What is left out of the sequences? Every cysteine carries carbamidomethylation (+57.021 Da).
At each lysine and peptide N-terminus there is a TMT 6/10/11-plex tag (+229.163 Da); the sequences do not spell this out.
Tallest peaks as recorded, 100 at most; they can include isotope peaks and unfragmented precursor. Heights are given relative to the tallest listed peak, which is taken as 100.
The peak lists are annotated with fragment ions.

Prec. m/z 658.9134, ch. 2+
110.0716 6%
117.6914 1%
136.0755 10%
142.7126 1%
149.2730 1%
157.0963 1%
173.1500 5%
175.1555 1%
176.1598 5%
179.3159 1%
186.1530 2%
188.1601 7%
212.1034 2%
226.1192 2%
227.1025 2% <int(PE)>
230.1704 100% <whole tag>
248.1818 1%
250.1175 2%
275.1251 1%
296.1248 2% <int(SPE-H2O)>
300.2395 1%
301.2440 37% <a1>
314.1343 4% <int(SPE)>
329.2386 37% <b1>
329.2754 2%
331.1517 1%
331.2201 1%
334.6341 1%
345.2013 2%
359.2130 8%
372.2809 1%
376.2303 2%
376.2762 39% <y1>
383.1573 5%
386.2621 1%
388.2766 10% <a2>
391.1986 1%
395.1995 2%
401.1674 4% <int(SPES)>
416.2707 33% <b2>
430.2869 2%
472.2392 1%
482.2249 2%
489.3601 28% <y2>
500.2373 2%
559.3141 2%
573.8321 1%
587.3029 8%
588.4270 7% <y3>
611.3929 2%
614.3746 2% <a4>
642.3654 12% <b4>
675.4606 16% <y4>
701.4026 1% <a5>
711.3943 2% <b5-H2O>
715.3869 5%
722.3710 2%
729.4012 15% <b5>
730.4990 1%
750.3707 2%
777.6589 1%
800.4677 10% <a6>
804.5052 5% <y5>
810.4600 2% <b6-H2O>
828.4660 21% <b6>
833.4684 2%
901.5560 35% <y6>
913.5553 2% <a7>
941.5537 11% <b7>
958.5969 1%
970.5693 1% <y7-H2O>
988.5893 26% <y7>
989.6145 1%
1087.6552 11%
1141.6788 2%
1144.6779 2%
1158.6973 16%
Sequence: VSPESVLK, 0.99
Chemical formula: C54[13C]8H107N11[15N]2O17; Backbone bonds with an ion: 7 of 7; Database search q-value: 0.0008; Protein match: Adenosine kinase (ADK, P55263); Location: 191-198; Taxon: Homo sapiens; Termini: one end was not made by the enzyme; Order taken from the database: none

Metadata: The sample was prepared from Homo sapiens. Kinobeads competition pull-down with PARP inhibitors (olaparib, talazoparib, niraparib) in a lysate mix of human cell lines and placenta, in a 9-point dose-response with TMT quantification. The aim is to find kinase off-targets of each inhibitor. Conditions of this sample: material: lysate mix of HEK293, K-562, HepG2 cells and placenta; method: kinobeads pull-down, TMT labelled. Peptides were generated by digestion with trypsin.